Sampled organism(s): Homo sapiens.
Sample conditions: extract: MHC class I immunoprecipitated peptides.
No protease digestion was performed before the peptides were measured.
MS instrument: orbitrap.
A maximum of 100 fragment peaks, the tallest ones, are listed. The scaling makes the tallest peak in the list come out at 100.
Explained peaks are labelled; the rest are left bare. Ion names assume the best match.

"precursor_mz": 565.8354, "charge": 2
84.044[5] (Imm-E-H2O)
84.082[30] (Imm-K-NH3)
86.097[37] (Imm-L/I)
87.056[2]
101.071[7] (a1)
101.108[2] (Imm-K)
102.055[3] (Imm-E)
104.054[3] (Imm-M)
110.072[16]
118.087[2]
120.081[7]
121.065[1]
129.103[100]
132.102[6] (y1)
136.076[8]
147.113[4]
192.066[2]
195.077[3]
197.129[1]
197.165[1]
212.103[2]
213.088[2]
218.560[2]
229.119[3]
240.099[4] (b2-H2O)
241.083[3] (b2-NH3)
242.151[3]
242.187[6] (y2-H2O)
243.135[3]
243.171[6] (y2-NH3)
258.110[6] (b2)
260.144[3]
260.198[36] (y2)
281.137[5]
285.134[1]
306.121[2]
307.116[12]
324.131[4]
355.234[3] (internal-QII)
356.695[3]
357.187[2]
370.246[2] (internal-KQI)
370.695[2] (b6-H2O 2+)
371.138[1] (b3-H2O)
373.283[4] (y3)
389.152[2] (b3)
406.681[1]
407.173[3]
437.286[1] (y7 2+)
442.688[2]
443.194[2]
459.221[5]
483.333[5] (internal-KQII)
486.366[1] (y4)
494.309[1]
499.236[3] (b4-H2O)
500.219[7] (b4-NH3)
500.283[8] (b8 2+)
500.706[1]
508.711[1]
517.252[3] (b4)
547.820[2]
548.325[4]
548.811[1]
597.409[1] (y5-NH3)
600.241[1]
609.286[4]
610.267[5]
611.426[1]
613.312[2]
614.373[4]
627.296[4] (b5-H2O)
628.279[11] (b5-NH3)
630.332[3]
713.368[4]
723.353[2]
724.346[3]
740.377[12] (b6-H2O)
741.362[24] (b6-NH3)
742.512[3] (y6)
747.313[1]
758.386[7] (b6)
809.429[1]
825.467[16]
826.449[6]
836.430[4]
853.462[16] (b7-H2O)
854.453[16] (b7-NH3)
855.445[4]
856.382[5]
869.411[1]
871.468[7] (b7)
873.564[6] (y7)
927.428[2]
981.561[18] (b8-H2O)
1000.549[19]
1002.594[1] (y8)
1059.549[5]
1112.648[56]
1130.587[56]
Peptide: QEMKQIIKI
Reliability: 0.99
Mods: none | Elemental formula: C50H91N13O14S | Theoretical neutral mass: 1129.6529 Da | Precursor mass error: +2.9 ppm | Explained intensity: 43% | Backbone bonds with an ion: 8 of 8